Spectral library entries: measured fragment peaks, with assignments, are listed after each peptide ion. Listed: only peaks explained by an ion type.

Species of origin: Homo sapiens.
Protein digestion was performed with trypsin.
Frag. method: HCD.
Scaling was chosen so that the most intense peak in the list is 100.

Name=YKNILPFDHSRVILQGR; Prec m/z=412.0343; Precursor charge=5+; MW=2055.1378
M/Z	RA (%)	Annotation
110.071	9	imm. H
120.081	10	imm. F
136.075	18	imm. Y
175.119	11	y1
185.165	31	internal-VI-CO
200.139	13	internal-NI-CO
213.159	6	internal-VI
217.133	38	internal-PF-CO
228.134	7	internal-NI
245.127	9	internal-PF
292.165	10	b2
360.154	10	internal-PFD
360.198	6	y3
406.209	8	b3
456.258	9	y4-NH3
473.284	26	y4
475.596	51	y12^3+
491.298	6	a4
502.265	9	b4-NH3
519.292	27	b4
524.311	7	y9-H2O^2+
524.808	13	y9-NH3^2+
533.317	100	y9^2+
581.826	7	y10-H2O^2+
582.322	7	y10-NH3^2+
586.367	8	y5
590.830	53	y10^2+
655.359	12	y11-H2O^2+
655.858	13	y11-H2O^2+ 13C
664.364	64	y11^2+
685.434	10	y6
740.347	6	internal-PFDHSR
911.545	6	y8-NH3
//
Certainty: firm

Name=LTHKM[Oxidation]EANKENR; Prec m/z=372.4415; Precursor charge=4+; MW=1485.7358
M/Z	RA (%)	Annotation
102.055	8	imm. E
110.071	37	imm. H
175.120	25	y1
187.144	20	a2
211.120	18	internal-TH-CO
215.140	10	b2
239.115	57	internal-TH
265.142	8	y4-NH3^2+
266.164	7	internal-HK
272.137	8	y2-NH3
273.655	11	y4^2+
289.162	51	y2
330.675	14	y5^2+
344.172	12	y11^4+
356.442	12	parent-CH4SO^4+
356.694	9	parent-CH4SO^4+ 13C
366.193	21	y6^2+
367.208	12	internal-THK
368.186	7	parent-NH3^4+
400.198	10	b10^3+
418.206	67	y3
421.709	10	y7-H2O^2+
424.876	81	y10^3+
430.715	9	y7^2+
458.558	100	y11^3+
536.280	40	y9-CH4SO^2+
546.299	28	y4
568.281	47	y9^2+
660.346	20	y5
//
Certainty: firm

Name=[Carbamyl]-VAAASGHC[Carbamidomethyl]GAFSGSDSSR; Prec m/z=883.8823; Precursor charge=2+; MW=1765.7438
M/Z	RA (%)	Annotation
110.072	27	imm. H
143.082	38	b1
175.119	14	y1
214.119	83	b2
285.156	90	b3
349.184	56	y3
356.193	37	b4
608.265	11	y6
634.260	45	y12^2+
637.305	17	b7
662.768	11	y13^2+
695.297	41	y7
706.288	31	y14^2+
741.806	28	y15^2+
777.323	56	y16^2+
797.343	12	b8
812.843	100	y17^2+
842.364	35	y8
854.365	11	b9
874.879	13	parent-H2O^2+
875.373	42	parent-NH3^2+
913.403	11	y9
970.422	61	y10
1130.452	76	y11
1267.518	35	y12
1324.537	11	y13
1411.562	39	y14
1482.604	30	y15
//
Certainty: firm